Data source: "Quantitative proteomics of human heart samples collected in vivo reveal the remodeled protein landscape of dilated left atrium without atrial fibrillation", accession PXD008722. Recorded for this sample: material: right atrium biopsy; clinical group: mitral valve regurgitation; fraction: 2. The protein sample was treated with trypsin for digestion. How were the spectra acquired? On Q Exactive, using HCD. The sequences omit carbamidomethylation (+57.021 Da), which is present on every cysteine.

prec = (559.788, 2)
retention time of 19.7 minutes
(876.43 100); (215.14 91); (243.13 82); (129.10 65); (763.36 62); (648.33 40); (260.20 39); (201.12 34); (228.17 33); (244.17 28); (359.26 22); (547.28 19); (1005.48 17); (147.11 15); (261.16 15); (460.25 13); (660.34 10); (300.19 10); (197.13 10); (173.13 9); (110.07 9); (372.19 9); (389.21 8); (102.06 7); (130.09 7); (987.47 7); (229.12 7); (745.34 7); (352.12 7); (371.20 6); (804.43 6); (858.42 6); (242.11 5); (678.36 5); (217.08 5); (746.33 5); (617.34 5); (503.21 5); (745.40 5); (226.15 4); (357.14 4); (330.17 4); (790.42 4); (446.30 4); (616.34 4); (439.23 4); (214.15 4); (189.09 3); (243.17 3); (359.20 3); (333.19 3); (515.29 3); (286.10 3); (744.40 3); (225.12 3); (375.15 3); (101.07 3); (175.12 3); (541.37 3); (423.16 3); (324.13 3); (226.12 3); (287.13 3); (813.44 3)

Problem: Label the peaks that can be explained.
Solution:
876.43 y8
215.14 a2
243.13 b2
129.10 y1-18
763.36 y7
648.33 y6
201.12 int ID-28
547.28 y5
1005.48 y9
147.11 y1
261.16 y2
460.25 y4
372.19 y3-17
389.21 y3
102.06 imm E
130.09 y1-17
987.47 y9-18
229.12 int ID
745.34 y7-18
371.20 y3-18
858.42 b8
217.08 int DT
746.33 y7-17
330.17 int IDT
189.09 int TS
225.12 b2-18
375.15 int DTSA
101.07 imm Q
287.13 int SAQ

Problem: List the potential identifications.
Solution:
#1 LEIDTSAQNK [99%]

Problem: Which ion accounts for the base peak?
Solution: m/z 876.43 is identified as y8, representing the last 8 residues (IDTSAQNK), charge 1+.

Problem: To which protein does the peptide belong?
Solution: Bone morphogenetic protein 10 (BMP10, O95393), residues 239 to 248.

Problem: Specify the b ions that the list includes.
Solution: b2 and b8.